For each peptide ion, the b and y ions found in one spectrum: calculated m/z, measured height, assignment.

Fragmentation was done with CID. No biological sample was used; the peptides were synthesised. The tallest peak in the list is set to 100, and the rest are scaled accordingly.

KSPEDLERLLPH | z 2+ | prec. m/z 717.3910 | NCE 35
- 216.134 | 1 [b2]
- 253.130 | 33 [y2]
- 313.187 | 1 [b3]
- 366.214 | 3 [y3]
- 382.724 | 1 [y6(2+)]
- 400.195 | 1 [b7(2+)]
- 439.266 | 1 [y7(2+)]
- 442.230 | 1 [b4]
- 478.246 | 1 [b8(2+)]
- 479.298 | 2 [y4]
- 496.780 | 1 [y8(2+)]
- 534.788 | 1 [b9(2+)]
- 557.257 | 9 [b5]
- 561.301 | 2 [y9(2+)]
- 591.330 | 15 [b10(2+)]
- 609.828 | 67 [y10(2+)]
- 635.399 | 11 [y5]
- 639.856 | 20 [b11(2+)]
- 653.344 | 37 [y11(2+)]
- 670.341 | 2 [b6]
- 764.441 | 4 [y6]
- 799.383 | 3 [b7]
- 877.525 | 18 [y7]
- 955.484 | 3 [b8]
- 992.552 | 9 [y8]
- 1068.568 | 7 [b9]
- 1121.595 | 3 [y9]
- 1181.652 | 100 [b10]
- 1218.648 | 19 [y10]
- 1278.705 | 5 [b11]
- 1305.680 | 6 [y11]

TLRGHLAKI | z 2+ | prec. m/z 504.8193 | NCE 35
- 215.139 | 1 [b2]
- 260.197 | 13 [y2]
- 283.164 | 2 [b5(2+)]
- 291.192 | 1 [y5(2+)]
- 319.703 | 1 [y6(2+)]
- 331.234 | 5 [y3]
- 339.706 | 6 [b6(2+)]
- 371.240 | 3 [b3]
- 375.224 | 28 [b7(2+)]
- 397.753 | 4 [y7(2+)]
- 428.262 | 2 [b4]
- 439.272 | 100 [b8(2+)]
- 444.318 | 5 [y4]
- 454.295 | 2 [y8(2+)]
- 565.320 | 10 [b5]
- 581.377 | 1 [y5]
- 638.398 | 3 [y6]
- 678.405 | 25 [b6]
- 749.442 | 64 [b7]
- 794.500 | 5 [y7]
- 877.537 | 1 [b8]
- 907.584 | 2 [y8]

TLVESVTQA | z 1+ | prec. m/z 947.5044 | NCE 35
- 314.207 | 4 [b3]
- 319.161 | 6 [y3]
- 418.230 | 3 [y4]
- 443.250 | 9 [b4]
- 505.262 | 12 [y5]
- 530.282 | 10 [b5]
- 629.350 | 66 [b6]
- 634.304 | 15 [y6]
- 730.398 | 42 [b7]
- 733.373 | 15 [y7]
- 858.457 | 100 [b8]

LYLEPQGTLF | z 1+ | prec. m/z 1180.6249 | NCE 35
- 380.218 | 1 [y3]
- 390.239 | 1 [b3]
- 437.239 | 1 [y4]
- 519.281 | 2 [b4]
- 565.298 | 1 [y5]
- 616.334 | 1 [b5]
- 662.351 | 100 [y6]
- 744.393 | 5 [b6]
- 791.393 | 8 [y7]
- 801.414 | 5 [b7]
- 902.462 | 24 [b8]
- 904.477 | 6 [y8]
- 1015.546 | 56 [b9]
- 1067.541 | 1 [y9]

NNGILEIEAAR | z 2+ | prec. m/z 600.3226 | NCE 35
- 175.119 | 1 [y1]
- 229.093 | 11 [b2]
- 246.156 | 4 [y2]
- 286.115 | 18 [b3]
- 317.193 | 7 [y3]
- 344.685 | 1 [y6(2+)]
- 399.199 | 27 [b4]
- 401.227 | 1 [y7(2+)]
- 446.236 | 16 [y4]
- 457.769 | 1 [y8(2+)]
- 486.280 | 1 [y9(2+)]
- 512.283 | 7 [b5]
- 543.301 | 4 [y10(2+)]
- 559.320 | 18 [y5]
- 641.325 | 4 [b6]
- 688.362 | 32 [y6]
- 754.409 | 5 [b7]
- 801.446 | 100 [y7]
- 883.452 | 4 [b8]
- 914.531 | 8 [y8]
- 954.489 | 3 [b9]
- 971.552 | 22 [y9]
- 1025.526 | 2 [b10]
- 1085.595 | 1 [y10]

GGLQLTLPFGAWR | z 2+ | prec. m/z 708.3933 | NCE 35
- 228.134 | 1 [b3]
- 356.193 | 3 [b4]
- 361.198 | 6 [y2]
- 423.735 | 1 [y7(2+)]
- 432.235 | 1 [y3]
- 469.277 | 8 [b5]
- 489.257 | 3 [y4]
- 530.801 | 1 [y9(2+)]
- 570.325 | 11 [b6]
- 594.830 | 7 [y10(2+)]
- 636.325 | 2 [y5]
- 651.372 | 15 [y11(2+)]
- 679.883 | 1 [y12(2+)]
- 683.409 | 46 [b7]
- 733.378 | 100 [y6]
- 780.461 | 1 [b8]
- 846.462 | 26 [y7]
- 927.530 | 2 [b9]
- 947.510 | 35 [y8]
- 984.551 | 1 [b10]
- 1055.588 | 6 [b11]
- 1060.594 | 11 [y9]
- 1188.652 | 1 [y10]
- 1241.668 | 2 [b12]
- 1301.736 | 1 [y11]